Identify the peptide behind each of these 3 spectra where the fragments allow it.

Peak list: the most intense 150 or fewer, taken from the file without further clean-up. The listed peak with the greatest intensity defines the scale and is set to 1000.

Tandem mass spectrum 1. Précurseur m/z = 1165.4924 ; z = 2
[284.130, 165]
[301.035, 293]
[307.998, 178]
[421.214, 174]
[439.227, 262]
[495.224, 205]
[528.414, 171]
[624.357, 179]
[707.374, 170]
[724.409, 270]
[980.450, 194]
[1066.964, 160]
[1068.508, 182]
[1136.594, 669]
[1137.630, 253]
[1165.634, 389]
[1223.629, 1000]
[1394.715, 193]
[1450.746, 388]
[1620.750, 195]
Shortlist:
  S[Phospho]ES[Phospho]TDSLGGLSPSEVTAIQC[Carbamidomethyl]K[Label:2H(4)] (very low, 25%)
  S[Phospho]ESTDS[Phospho]LGGLSPSEVTAIQC[Carbamidomethyl]K[Label:2H(4)] (very low, 15%)
  SES[Phospho]TDS[Phospho]LGGLSPSEVTAIQC[Carbamidomethyl]K[Label:2H(4)] (very low, 15%)
  S[Phospho]EST[Phospho]DSLGGLSPSEVTAIQC[Carbamidomethyl]K[Label:2H(4)] (very low, 10%)
  something else (very low, 35%)
Annotation for the first candidate: 421.214 [y3-H2O+], 439.227 [y3+], 707.374 [y6-NH3+], 724.409 [y6+], 1136.594 [y10+], 1223.629 [y11+], 1450.746 [y14+]

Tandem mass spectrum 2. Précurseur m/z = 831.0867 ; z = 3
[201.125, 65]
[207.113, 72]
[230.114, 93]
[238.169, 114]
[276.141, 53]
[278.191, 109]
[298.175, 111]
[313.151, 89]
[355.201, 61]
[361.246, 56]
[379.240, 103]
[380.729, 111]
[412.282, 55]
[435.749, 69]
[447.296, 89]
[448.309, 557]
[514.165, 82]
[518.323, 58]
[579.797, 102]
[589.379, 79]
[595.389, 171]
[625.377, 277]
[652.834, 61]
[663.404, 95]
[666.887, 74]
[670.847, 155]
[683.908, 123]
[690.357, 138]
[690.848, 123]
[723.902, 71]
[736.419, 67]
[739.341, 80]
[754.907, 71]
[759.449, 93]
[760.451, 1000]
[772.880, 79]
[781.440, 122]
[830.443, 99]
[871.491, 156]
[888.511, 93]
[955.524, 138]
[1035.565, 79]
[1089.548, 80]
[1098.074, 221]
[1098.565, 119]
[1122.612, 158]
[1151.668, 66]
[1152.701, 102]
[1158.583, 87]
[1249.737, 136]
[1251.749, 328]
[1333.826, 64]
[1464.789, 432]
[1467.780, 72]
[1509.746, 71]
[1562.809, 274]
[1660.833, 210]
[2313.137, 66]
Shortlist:
  VVS[Phospho]SEGGR[Label:13C(6)]PSVDLSFQPSQPLSK[Label:2H(4)] (low, 60%)
  VVSS[Phospho]EGGR[Label:13C(6)]PSVDLSFQPSQPLSK[Label:2H(4)] (low, 40%)
Annotation for the first candidate: 238.169 [y2+], 298.175 [internal PLS], 313.151 [internal QPS], 355.201 [b4-H3PO4+], 380.729 [y7++], 435.749 [y8-H2O++], 448.309 [y4+], 579.797 [b12-H3PO4++], 663.404 [y6+], 760.451 [y7+], 871.491 [y8-NH3+], 888.511 [y8+], 955.524 [y18++], 1098.074 [y21-H3PO4++], 1122.612 [y10+], 1158.583 [b12-H3PO4+]

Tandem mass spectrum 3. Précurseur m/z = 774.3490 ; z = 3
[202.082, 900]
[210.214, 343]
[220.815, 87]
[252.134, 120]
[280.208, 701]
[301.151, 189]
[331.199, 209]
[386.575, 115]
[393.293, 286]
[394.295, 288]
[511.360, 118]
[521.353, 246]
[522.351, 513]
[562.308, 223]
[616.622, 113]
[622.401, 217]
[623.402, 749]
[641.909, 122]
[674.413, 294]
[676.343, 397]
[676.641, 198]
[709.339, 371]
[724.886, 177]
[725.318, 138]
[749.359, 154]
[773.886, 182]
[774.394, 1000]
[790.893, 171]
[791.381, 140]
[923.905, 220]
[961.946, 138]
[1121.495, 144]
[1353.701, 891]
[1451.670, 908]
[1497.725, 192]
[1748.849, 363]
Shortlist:
  SNVSSPAT[Phospho]PTASSSSSTT[Phospho]PTR[Label:13C(6)]K[Label:2H(4)] (very low, 20%)
  SNVSSPAT[Phospho]PTASSSSS[Phospho]TTPTR[Label:13C(6)]K[Label:2H(4)] (very low, 10%)
  SNVSSPAT[Phospho]PTASSSS[Phospho]STTPTR[Label:13C(6)]K[Label:2H(4)] (very low, 10%)
  SNVSSPAT[Phospho]PTAS[Phospho]SSSSTTPTR[Label:13C(6)]K[Label:2H(4)] (very low, 10%)
  something else (low, 50%)
Annotation for the first candidate: 202.082 [b2+], 301.151 [b3+], 511.360 [y4+], 749.359 [y14++], 923.905 [y17++], 961.946 [y19-H3PO4++], 1497.725 [y14+], 1748.849 [y17-H3PO4+]

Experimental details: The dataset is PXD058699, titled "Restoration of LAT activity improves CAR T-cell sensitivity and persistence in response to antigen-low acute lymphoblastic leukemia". Taxonomy: Homo sapiens. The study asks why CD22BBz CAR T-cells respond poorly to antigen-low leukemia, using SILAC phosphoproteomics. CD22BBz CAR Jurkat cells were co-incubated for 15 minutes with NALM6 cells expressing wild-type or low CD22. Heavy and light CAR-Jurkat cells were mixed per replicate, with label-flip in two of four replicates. Proteolysis: trypsin. The instrument in this experiment was Q Exactive HF-X. The software merged each recognised isotope cluster into one peak at charge 1.